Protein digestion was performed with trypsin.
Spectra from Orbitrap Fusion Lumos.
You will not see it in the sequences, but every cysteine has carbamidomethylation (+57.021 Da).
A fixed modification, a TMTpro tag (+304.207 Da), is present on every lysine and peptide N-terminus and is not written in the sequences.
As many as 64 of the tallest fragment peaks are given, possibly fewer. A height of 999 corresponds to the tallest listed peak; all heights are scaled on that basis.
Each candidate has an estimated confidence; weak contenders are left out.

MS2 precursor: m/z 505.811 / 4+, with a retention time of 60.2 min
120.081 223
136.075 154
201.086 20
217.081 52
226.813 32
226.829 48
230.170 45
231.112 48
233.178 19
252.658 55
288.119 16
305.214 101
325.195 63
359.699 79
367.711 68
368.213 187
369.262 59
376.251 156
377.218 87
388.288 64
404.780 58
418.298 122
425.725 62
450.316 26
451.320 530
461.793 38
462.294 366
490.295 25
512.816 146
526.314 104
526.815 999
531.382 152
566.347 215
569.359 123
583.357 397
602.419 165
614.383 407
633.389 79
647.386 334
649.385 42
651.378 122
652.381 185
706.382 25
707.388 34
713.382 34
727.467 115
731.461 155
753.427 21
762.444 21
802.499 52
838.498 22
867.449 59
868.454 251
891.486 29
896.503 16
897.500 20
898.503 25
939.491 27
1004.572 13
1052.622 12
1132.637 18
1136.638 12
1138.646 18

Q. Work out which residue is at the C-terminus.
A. Lysine, i.e. K.

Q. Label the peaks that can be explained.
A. {"b4 2+": 526.815, "y1": 451.320, "y2": 614.383, "b5 2+": 583.357, "b3 2+": 462.294, "b6 2+": 647.386, "Y immonium": 136.075, "y3": 727.467, "whole tag": 305.214, "b1 2+": 369.262, "b2 2+": 404.780, "y4-NH3": 838.498, "b4": 1052.622}

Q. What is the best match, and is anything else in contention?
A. KADEIQIYK, probability 0.99
Further peaks fit a co-eluting peptide: LIAEAM[+15.9949]DK (3+, m/z 505.63): b2 531.382, y2 566.347, b3 602.419, y3 713.382, b4 731.461, b5 802.499